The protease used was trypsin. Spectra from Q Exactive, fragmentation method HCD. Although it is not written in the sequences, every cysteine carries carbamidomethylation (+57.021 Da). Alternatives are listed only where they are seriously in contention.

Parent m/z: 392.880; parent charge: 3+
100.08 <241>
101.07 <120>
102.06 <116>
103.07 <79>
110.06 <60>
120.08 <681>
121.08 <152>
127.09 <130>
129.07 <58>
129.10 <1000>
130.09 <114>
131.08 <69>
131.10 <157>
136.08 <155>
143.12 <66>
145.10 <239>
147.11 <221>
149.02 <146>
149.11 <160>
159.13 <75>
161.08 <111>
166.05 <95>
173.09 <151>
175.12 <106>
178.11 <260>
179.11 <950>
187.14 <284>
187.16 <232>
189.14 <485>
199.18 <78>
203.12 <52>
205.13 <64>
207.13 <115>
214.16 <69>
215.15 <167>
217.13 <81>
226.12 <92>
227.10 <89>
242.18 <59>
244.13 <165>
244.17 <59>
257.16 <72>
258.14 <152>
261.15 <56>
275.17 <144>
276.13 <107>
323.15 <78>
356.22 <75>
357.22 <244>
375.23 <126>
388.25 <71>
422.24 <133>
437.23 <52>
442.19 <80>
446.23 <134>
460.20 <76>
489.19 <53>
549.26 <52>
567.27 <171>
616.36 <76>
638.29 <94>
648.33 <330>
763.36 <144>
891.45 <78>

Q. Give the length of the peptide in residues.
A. The peptide is 10 residues long.

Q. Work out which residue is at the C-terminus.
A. Lysine, K.

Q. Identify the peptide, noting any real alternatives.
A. ATIKDPEFQK (99%)

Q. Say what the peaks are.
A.
ion	m/z
immonium Q	101.07
immonium E	102.06
immonium F	120.08
y1-H2O	129.10
y1-NH3	130.09
a2	145.10
y1	147.11
b2	173.09
y2-H2O	257.16
y2-NH3	258.14
y2	275.17
internal IKD	357.22
y3	422.24
y7-H2O²⁺	437.23
y7²⁺	446.23
internal DPEF	489.19
y5	648.33
y6	763.36
y7	891.45

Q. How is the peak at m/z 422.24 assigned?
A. The m/z 422.24 peak is y3, meaning the last 3 residues (FQK), charge 1+.

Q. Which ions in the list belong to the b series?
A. b2.